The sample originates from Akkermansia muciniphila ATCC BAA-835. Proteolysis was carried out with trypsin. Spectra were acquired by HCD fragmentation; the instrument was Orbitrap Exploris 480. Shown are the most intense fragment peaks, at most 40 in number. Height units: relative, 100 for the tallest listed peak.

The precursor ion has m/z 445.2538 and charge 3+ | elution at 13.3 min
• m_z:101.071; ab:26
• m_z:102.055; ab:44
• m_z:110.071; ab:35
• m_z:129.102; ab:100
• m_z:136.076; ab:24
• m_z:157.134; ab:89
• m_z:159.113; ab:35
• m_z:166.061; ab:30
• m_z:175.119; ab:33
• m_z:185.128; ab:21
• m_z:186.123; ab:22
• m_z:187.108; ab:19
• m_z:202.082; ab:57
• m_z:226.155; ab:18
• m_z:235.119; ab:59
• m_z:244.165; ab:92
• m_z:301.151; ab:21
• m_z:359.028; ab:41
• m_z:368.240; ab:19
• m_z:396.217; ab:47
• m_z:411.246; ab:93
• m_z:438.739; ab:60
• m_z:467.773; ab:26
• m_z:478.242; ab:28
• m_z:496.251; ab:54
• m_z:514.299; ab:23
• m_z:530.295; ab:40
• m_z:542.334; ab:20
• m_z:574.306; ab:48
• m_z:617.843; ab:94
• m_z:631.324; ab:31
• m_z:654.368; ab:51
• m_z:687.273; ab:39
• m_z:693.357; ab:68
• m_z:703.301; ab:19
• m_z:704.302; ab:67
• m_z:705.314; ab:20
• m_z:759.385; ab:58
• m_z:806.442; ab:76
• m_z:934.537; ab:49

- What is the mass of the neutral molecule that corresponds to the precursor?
  1332.740 Da, where the mass equals 3 times (m/z − 1.00728).

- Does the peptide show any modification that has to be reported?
  No reportable modification.

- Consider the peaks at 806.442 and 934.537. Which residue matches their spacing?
  The spacing comes out at 128.095. That corresponds to lysine (K), residue mass 128.095.

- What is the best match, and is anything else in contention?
  VSNVKLYSAQPK, probability 99%

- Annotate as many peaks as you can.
  immonium Q: 101.071
y1-H2O: 129.102
immonium Y: 136.076
a2: 159.113
b2: 187.108
y2-H2O: 226.155
y2: 244.165
b3: 301.151
y8++: 467.773
y5: 530.295
y11++: 617.843
y6: 693.357
y7: 806.442
y8: 934.537